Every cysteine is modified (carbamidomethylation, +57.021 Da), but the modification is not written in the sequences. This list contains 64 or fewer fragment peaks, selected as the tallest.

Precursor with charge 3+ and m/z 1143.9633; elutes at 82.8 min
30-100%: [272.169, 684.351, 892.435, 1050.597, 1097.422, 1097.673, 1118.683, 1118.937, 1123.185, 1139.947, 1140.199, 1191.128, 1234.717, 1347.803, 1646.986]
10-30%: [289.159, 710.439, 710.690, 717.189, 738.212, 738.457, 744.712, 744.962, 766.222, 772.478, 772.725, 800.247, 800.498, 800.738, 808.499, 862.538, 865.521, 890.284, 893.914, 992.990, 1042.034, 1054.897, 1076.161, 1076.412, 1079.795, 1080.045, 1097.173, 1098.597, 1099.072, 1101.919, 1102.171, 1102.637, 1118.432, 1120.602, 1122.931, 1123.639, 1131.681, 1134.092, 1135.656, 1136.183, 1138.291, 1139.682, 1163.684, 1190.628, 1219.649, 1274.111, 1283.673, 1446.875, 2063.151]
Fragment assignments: b_12²⁺ at 684.351, y_7 at 808.499, y_8 at 865.521, b_16²⁺ at 892.435, b_19²⁺ at 1042.034, y_10 at 1050.597, b_21²⁺ at 1134.092, precursor-NH3³⁺ at 1138.291, y_11 at 1163.684, b_22²⁺ at 1190.628, b_22²⁺ M+1 at 1191.128, y_12 at 1234.717, y_13 at 1347.803, y_14 at 1446.875, y_16 at 1646.986, y_20 at 2063.151
Putative peptide: RRPVPIPGSEYDMAVDTVVIAIGQGPNPLVLR (prob. 0.90)
Molecular formula: C153H253N43O44S
Matched intensity: 36%
Bond coverage: 9 of 31

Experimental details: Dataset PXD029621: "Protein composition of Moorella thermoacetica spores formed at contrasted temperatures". organism=Moorella thermoacetica ATCC 39073. Experimental condition: strain: ATCC 39073; material: spores; treatment: sporulation at 55 °C; medium: meat liver agar; extract: total spore protein extract. For digestion, trypsin was used. Peptides were fragmented with HCD and the spectra were recorded on Exactive Plus.